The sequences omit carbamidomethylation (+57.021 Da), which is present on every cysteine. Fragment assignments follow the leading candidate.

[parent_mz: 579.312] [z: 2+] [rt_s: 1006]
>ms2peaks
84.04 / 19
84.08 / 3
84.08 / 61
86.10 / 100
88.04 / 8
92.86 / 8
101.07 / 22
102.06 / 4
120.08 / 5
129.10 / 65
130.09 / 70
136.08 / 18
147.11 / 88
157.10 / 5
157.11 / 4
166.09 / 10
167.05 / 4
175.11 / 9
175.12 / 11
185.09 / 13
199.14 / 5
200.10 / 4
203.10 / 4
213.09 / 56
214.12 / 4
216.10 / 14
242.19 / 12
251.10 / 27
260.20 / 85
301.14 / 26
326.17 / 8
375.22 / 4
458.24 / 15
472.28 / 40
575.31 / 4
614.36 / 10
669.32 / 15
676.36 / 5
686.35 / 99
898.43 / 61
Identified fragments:
m/z 147.11: y1 +K
m/z 260.20: y2 +I
m/z 375.22: y3 +D
m/z 472.28: y4 +P
m/z 458.24: b4
m/z 686.35: b6 +LD
m/z 898.43: b8 +PD
m/z 129.10: y1-18
m/z 130.09: y1-17
m/z 242.19: y2-18
m/z 669.32: b6-17
m/z 185.09: internal DP-28
m/z 213.09: internal DP
m/z 326.17: internal LDP
m/z 84.04: immonium E-18
m/z 84.08: immonium K-17
m/z 86.10: immonium L/I
m/z 88.04: immonium D
m/z 102.06: immonium E
Proposed peptide: RATELDPDIK
Confidence: almost certain
Modified residues: none
Molecular formula: C49H84N14O18
Monoisotopic mass: 1156.6088 Da
Matched intensity: 80%
Bond coverage: 5 of 9
Stretches of unproven order: R1-E4, L5-D6

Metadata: The sample: organism: bioreactor microbial community (Methylocystis, Pseudoxanthomonas, Meiothermus); treatment: methane with selenate as electron acceptor. Proteins were cut into peptides with trypsin. Run on Q Exactive Plus, fragmented with HCD.